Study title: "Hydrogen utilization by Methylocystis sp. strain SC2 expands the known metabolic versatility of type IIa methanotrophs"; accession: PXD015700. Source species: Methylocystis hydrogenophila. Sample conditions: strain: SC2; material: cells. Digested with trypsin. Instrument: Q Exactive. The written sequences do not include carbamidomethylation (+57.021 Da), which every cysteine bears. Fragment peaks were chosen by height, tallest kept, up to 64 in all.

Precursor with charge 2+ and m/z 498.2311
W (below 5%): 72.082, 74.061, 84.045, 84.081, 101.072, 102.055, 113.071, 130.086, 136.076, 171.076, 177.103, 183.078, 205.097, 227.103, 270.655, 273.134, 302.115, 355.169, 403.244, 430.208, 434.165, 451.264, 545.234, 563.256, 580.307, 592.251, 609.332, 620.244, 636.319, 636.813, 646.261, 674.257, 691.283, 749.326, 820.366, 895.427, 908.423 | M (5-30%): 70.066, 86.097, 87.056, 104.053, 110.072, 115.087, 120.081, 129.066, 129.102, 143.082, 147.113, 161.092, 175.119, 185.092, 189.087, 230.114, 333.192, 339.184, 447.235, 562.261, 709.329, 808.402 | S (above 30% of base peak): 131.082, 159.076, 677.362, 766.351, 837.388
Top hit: SAAGFDNWK (very strong)
Formula: C45H62N12O14; Error: -3.2 ppm; Matched intensity: 64%; Bonds covered: 8 of 8; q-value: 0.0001; Residues whose order the peaks leave open: none
Fragment ions:
147.113 → y_1
333.192 → y_2
447.235 → y_3
562.261 → y_4
709.329 → y_5
355.169 → y_5(2+)
766.351 → y_6
837.388 → y_7
908.423 → y_8
159.076 → b_2
230.114 → b_3
129.102 → y_1-18
130.086 → y_1-17
430.208 → y_3-17
545.234 → y_4-17
749.326 → y_6-17
820.366 → y_7-17
131.082 → a_2
101.072 → AG-28 internal
115.087 → AA-28 internal
129.066 → AG internal
143.082 → AA internal
177.103 → GF-28 internal
205.097 → GF internal
434.165 → GFDN internal
84.081 → immonium K-17
87.056 → immonium N
120.081 → immonium F
Apparently also in the isolation window: TSMPEYIR (2+), giving y_1 175.119, b_2 189.087, y_3 451.264, y_4 580.307, y_5 677.362, y_6 808.402, y_7 895.427